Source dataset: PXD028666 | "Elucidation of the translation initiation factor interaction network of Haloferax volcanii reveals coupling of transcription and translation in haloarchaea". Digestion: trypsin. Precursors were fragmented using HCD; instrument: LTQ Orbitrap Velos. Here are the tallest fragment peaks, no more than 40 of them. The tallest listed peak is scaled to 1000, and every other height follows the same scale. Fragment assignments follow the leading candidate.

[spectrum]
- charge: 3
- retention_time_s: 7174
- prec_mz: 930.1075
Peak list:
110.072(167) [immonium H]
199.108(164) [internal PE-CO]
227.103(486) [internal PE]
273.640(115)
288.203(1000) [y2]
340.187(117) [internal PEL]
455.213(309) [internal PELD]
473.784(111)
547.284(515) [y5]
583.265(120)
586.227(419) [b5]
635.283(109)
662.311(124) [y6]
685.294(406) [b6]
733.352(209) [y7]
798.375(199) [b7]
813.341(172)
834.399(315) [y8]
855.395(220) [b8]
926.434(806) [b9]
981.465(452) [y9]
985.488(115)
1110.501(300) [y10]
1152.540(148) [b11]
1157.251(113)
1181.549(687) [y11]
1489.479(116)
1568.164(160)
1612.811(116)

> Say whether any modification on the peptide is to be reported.
Modifications to report: none.

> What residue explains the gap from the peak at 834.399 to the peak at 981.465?
Spacing 147.066 -> phenylalanine (F), residue mass 147.068.

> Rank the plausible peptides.
GFHEDVIGAPELDQVAEFTADSGDLR (confidence 0.99)